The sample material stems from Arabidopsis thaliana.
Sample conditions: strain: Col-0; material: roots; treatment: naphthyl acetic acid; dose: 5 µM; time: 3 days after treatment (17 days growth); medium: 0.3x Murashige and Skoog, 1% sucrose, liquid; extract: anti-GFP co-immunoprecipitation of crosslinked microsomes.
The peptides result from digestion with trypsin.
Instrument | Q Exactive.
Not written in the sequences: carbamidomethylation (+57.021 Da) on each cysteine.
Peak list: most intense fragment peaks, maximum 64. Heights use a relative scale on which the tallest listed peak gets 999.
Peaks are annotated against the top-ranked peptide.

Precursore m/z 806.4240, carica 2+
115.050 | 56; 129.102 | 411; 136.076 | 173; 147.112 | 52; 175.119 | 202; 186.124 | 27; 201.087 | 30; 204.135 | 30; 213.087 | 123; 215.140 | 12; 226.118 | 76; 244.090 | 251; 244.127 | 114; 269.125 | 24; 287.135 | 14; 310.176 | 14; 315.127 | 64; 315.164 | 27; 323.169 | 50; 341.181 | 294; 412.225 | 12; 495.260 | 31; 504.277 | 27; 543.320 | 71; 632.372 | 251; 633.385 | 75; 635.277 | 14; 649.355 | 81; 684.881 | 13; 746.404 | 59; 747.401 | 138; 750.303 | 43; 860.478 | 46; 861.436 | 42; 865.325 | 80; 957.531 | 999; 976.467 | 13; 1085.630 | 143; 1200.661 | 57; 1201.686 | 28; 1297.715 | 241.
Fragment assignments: 175.119 is y1 +R, 632.372 is y6, 747.401 is y7 +D, 860.478 is y8 +I, 957.531 is y9 +P, 1085.630 is y10 +K, 543.320 is y10 2+, 1200.661 is y11 +D, 1297.715 is y12 +P, 649.355 is y12 2+, 684.881 is y13 2+ +A, 115.050 is b2 +GG, 244.090 is b3 +E, 315.127 is b4 +A, 287.135 is a4, 201.087 is EA internal, 213.087 is PD internal, 244.127 is DK internal, 341.181 is PDK internal
Candidate peptides:
1) GGEAPDKPIDSAVLSR | 99%
Chemical formula: C68H114N20O25 | Calculated monoisotopic mass: 1610.8264 Da | Precursor mass error: +4.4 ppm | Matched intensity: 71% | Neutral mass: 1610.833 Da | Order taken from the database: S11-S15
Another precursor seems to contribute: YAREDDDLESLER, 2+, precursor 805.87. Ions: 504.277 is y4, 635.277 is b5, 746.404 is y6, 750.303 is b6